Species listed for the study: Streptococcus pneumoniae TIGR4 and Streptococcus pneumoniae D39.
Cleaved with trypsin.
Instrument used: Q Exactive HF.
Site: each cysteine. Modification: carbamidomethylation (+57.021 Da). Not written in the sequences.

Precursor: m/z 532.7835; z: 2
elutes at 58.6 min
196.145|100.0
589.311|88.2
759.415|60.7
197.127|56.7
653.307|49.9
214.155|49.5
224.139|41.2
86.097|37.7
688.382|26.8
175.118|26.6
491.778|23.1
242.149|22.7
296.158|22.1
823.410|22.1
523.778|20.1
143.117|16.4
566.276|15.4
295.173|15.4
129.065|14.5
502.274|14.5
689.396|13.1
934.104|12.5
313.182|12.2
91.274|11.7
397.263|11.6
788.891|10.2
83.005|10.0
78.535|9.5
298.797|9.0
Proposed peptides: {"QLAVSMM(+15.99)IR": "60%", "QLAVSM(+15.99)MIR": "35%"}
The fragments leave the site open.
Measured neutral mass: 1063.552 Da
Fragment assignments, taking the likeliest candidate: [(86.097, "imm. L/I"), (175.118, "y1"), (214.155, "a2"), (224.139, "b2-H2O"), (242.149, "b2"), (295.173, "b3-H2O"), (296.158, "b3-NH3"), (313.182, "b3"), (523.778, "parent-H2O^2"), (566.276, "y4"), (589.311, "y5-CH4SO"), (653.307, "y5"), (688.382, "y6-CH4SO"), (759.415, "y7-CH4SO"), (823.410, "y7")]